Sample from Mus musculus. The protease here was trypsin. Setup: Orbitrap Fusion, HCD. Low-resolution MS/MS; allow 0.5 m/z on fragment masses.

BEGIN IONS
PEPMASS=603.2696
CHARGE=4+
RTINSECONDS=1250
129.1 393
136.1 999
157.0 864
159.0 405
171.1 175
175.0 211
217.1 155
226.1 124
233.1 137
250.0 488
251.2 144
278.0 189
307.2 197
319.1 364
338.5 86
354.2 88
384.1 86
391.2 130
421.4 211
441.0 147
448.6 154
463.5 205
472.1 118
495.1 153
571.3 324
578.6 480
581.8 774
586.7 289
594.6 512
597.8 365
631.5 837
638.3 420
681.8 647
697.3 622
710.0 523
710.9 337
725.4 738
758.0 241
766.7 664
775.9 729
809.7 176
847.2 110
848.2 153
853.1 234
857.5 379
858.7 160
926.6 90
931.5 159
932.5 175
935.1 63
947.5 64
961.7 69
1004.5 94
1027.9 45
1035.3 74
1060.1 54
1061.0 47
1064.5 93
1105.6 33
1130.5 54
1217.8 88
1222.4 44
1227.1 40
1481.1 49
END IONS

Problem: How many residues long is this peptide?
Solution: Number of residues: 21.

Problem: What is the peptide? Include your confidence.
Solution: HEMDLAYTSSSDESEDGRKPR
Probability correct: 0.99

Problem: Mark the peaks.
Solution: 136.1 (Y immonium) | 157.0 (y1-H2O) | 175.0 (y1) | 307.2 (y5^2) | 495.1 (b4-H2O) | 594.6 (y10^2) | 638.3 (y11^2) | 681.8 (y12^2) | 697.3 (b6) | 725.4 (y13^2) | 775.9 (y14^2) | 857.5 (y7) | 858.7 (y7 iso1) | 926.6 (y8-H2O) | 961.7 (b8) | 1222.4 (b11)